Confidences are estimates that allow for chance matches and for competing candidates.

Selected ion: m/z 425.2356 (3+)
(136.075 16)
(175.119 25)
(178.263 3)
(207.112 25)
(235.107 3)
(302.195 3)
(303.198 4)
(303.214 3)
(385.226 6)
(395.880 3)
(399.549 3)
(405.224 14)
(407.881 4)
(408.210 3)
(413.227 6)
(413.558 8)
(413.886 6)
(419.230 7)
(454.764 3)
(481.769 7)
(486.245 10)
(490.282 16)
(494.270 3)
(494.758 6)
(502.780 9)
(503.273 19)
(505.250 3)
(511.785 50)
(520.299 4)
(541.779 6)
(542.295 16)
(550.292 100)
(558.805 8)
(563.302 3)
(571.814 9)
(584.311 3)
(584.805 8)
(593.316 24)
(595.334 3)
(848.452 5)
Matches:
1) AYNRYFRKR, probability 0.99
Formula: C58H88N20O13; Mass error: +0.8 ppm; Explained intensity: 63%; Cleavages seen: 4 of 8; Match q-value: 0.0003; Source protein: Matrix Gla protein (MGP, P08493); Position in protein: 91-99; Taxon: Homo sapiens; Precursor neutral mass: 1272.685 Da
Peaks accounted for:
* 136.075 = imm(Y)
* 175.119 = y1
* 207.112 = a2
* 235.107 = b2
* 303.214 = y2
* 385.226 = y5 2+
* 419.230 = precursor-H2O 3+
* 454.764 = y6-NH3 2+
* 486.245 = b7 2+
* 505.250 = b4
* 511.785 = y7-NH3 2+
* 520.299 = y7 2+
* 541.779 = b8-NH3 2+
* 550.292 = b8 2+
* 593.316 = y8-NH3 2+
* 595.334 = internal YFRK

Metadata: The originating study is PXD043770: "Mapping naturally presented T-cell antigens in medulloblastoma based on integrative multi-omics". Species sampled: Homo sapiens. The sample: material: brain tumor tissue; clinical group: medulloblastoma; extract: HLA class I immunoprecipitation (W6/32). Was there a digestion step? No, the peptides were measured without protease treatment. Spectra from Orbitrap Fusion Lumos, fragmentation method CID.